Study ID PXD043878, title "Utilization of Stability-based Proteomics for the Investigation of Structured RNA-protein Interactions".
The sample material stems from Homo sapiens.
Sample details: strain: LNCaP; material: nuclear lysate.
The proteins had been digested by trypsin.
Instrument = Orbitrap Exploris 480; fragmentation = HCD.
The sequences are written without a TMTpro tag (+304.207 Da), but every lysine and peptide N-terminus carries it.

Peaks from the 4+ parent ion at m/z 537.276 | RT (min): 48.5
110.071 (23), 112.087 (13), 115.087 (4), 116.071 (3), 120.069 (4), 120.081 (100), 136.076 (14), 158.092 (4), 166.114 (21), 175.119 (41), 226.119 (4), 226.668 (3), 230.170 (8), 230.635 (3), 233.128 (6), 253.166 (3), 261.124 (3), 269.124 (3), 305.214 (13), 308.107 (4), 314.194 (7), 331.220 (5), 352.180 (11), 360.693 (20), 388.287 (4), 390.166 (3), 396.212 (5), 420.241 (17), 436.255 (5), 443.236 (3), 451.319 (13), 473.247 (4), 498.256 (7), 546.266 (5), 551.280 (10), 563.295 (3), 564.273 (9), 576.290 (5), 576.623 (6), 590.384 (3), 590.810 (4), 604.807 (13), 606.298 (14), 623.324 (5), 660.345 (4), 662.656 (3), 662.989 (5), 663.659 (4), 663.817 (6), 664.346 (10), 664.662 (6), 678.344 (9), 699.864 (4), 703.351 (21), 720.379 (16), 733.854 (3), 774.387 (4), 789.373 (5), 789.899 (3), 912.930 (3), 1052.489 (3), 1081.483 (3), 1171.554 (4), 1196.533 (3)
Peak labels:
112.087: Imm-R-NH3
120.081: Imm-F
136.076: Imm-Y
158.092: y1-NH3+
166.114: y2++
175.119: y1+
230.635: y3++
233.128: PY-CO internal
261.124: PY internal
305.214: tag ion
308.107: CGF internal
314.194: y2-NH3+
331.220: y2+
352.180: y5-NH3++
360.693: y5++
390.166: PYE internal
396.212: y6++
420.241: b1+
443.236: y3-NH3+
498.256: y8++
546.266: PYER internal
551.280: b2+
604.807: b8++
606.298: y4-NH3+
623.324: y4+
663.817: y11++
678.344: b9++
703.351: y5-NH3+
720.379: y5+
774.387: y6-NH3+
789.899: y13-NH3++
1081.483: y9-NH3+
Peptide: DMIREVCGFAPYERR
Confidence in the match: 0.99
Molecular formula: C87[13C]7H149N25[15N]2O26S2; Intensity explained: 71%; Bond coverage: 11 of 14; From protein: Large ribosomal subunit protein eL36 (RPL36, Q9Y3U8); Protein's organism: Homo sapiens; Measured neutral mass: 2145.075 Da